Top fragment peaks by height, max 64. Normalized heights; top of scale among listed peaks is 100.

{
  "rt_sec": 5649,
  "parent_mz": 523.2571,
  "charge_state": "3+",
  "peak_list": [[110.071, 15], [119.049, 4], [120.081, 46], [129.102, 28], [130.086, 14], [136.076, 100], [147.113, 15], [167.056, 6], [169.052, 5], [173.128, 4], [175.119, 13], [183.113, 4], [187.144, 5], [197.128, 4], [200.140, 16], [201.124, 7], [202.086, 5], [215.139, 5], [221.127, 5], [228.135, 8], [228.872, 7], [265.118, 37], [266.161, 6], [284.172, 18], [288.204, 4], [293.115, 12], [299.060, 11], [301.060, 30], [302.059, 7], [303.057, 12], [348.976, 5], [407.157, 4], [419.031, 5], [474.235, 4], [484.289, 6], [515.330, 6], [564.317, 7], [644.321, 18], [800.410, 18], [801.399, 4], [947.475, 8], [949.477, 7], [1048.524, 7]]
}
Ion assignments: 147.113 y1 +K; 284.172 y2 +H; 484.289 y4 +SI; 644.321 y5 +C(+57.02); 800.410 y7 +GV; 947.475 y8 +F; 1048.524 y9 +T; 293.115 b2 +YE; 407.157 b3 +N; 129.102 y1-H2O; 130.086 y1-NH3; 266.161 y2-H2O; 265.118 a2; 173.128 internal SI-CO; 183.113 internal SI-H2O; 187.144 internal LT-CO; 197.128 internal LT-H2O; 200.140 internal NL-CO; 201.124 internal SI; 215.139 internal LT; 228.135 internal NL; 110.071 Imm-H; 120.081 Imm-F; 136.076 Imm-Y
Putative peptide: YENLTFGVC(+57.02)SIHK, probability 99%
Chemical formula: C70H106N18O21S
Mass error: -0.4 ppm
Explained intensity: 73%
Bond coverage: 9 of 12
Source protein: 2-methoxy-6-polyprenyl-1,4-benzoquinol methylase, mitochondrial (coq-5, P34666)
Protein positions: 267-279
Protein's organism: Caenorhabditis elegans
Neutral mass: 1566.749 Da
Stretches of unproven order: Y1-E2, G7-V8, S10-I11

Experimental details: Material from Caenorhabditis elegans was analysed. Sample conditions: material: whole animals, neuronal proteins labelled by TurboID; genotype: pan-neuronal pkc-1(A160E) gain of function; pan-neuronal TurboID; time: young adult; extract: streptavidin-enriched proteins, total peptides. Proteins were cut into peptides with trypsin. Spectra were recorded on Q Exactive HF using HCD fragmentation.